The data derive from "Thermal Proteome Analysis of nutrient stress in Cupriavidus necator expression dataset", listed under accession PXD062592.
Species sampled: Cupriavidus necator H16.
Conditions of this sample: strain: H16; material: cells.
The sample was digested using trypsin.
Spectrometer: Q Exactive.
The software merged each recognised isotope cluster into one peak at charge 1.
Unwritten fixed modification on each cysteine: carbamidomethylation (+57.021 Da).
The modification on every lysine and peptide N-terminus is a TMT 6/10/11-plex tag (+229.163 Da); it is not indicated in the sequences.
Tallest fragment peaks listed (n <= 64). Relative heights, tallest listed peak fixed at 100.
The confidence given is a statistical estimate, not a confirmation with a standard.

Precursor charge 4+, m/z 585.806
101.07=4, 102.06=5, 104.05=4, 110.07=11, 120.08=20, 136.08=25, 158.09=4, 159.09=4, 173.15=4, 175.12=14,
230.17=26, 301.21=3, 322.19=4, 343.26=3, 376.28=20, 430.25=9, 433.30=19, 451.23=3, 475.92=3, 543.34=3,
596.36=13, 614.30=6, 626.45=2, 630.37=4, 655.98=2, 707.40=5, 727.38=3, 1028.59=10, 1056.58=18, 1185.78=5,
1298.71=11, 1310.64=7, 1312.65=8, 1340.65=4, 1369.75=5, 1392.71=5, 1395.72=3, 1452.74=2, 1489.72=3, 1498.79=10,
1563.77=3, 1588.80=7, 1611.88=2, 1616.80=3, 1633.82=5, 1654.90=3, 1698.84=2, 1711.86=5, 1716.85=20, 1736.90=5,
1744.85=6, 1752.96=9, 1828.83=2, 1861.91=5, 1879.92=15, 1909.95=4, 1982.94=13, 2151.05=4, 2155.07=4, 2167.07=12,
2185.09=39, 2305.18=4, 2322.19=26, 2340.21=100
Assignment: unidentified
Neutral mass: 2339.195 Da